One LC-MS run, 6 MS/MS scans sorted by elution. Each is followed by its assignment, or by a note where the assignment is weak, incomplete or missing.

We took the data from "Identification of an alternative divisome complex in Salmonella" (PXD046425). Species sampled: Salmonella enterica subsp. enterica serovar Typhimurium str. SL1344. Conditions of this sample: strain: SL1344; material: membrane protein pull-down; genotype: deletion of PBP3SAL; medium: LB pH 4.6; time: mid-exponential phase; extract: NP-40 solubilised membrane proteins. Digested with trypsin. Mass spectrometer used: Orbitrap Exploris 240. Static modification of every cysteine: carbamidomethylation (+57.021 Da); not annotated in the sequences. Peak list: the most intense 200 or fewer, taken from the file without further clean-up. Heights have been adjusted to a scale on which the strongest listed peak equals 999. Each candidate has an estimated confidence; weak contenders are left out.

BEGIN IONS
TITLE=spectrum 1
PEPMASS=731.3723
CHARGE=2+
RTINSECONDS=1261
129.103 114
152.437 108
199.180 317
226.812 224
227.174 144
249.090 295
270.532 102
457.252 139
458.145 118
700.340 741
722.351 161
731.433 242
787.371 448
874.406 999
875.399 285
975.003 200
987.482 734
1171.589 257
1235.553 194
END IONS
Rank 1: LITM(ox)LSSPNGEQR
Estimated probability: 0.90
Close rivals: n/a
Mods: oxidation on M4; Bonds covered: 5 of 12; Residues whose order the peaks leave open: T3-M4, P8-R13
Assigned peaks: a2 at 199.18; b2 at 227.17; TM(ox) internal at 249.09; b4-H2O at 457.25; y6 at 700.34; y7 at 787.37; y8 at 874.41; y9 at 987.48; y11 at 1235.55

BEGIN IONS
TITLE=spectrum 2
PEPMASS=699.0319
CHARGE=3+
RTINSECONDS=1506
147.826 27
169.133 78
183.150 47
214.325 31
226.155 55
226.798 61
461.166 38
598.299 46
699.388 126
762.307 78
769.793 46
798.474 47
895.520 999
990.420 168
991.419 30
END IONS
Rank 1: M(ox)ASNNVELDPIPVETPKPK
Estimated probability: 0.60
Close rivals: n/a
Assigned peaks: y2-H2O at 226.16; b7 at 762.31; y7 at 798.47; y8 at 895.52; b9 at 990.42; b9 M+1 at 991.42

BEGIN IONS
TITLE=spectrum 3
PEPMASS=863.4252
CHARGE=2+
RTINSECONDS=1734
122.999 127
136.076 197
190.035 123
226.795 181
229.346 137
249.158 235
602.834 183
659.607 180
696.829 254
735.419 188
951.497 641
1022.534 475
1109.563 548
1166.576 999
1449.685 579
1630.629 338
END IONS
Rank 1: LYGPEGSASEVLQGYR
Estimated probability: 0.90
Close rivals: n/a
Mods: none; Bonds covered: 7 of 15; Residues whose order the peaks leave open: L1-Y2, P4-E5, S9-E10, V11-R16
Assigned peaks: imm Y at 136.08; a2 at 249.16; y13++ at 696.83; y6 at 735.42; y8 at 951.50; y9 at 1022.53; y10 at 1109.56; y11 at 1166.58; y14 at 1449.69

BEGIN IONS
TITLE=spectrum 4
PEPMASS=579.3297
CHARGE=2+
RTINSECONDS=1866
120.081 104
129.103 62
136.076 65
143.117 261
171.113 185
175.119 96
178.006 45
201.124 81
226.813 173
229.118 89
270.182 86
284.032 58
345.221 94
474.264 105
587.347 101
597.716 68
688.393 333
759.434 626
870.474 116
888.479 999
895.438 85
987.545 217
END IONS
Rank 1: GLVEATLEAVR
Estimated probability: 0.99
Close rivals: n/a
Mods: none; Bonds covered: 8 of 10; Residues whose order the peaks leave open: G1-L2, A9-V10
Assigned peaks: a2 at 143.12; b2 at 171.11; y1 at 175.12; VE-CO internal at 201.12; VE internal at 229.12; b3 at 270.18; y3 at 345.22; y4 at 474.26; y5 at 587.35; y6 at 688.39; y7 at 759.43; y8-H2O at 870.47; y8 at 888.48; y9 at 987.55

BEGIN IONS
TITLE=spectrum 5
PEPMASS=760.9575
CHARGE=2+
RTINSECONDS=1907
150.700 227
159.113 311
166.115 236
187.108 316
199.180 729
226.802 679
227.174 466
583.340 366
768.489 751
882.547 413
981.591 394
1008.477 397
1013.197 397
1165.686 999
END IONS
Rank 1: IIEPSVNPALIGAVK
Estimated probability: 0.90
Close rivals: n/a
Mods: none; Bonds covered: 5 of 14; Residues whose order the peaks leave open: P4-S5, P8-K15
Assigned peaks: a2 at 199.18; b2 at 227.17; y12++ at 583.34; y8 at 768.49; y9 at 882.55; y10 at 981.59; y12 at 1165.69

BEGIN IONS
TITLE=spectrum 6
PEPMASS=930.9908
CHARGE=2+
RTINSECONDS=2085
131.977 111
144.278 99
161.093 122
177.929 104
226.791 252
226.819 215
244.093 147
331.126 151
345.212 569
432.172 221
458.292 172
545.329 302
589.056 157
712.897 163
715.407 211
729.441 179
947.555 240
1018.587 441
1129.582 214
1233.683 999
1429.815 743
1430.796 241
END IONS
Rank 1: TSQDPVSQAAFALSLPTK
Estimated probability: 0.90
Close rivals: n/a
Mods: none; Bonds covered: 8 of 17; Residues whose order the peaks leave open: T1-D4, P5-V6, S7-Q8, A10-F11, A12-L13, P16-K18
Assigned peaks: a2 at 161.09; QD internal at 244.09; SQD internal at 331.13; y3 at 345.21; b4 at 432.17; y4 at 458.29; y5 at 545.33; y14++ at 715.41; y7 at 729.44; y9 at 947.56; y10 at 1018.59; y12 at 1233.68; y14 at 1429.82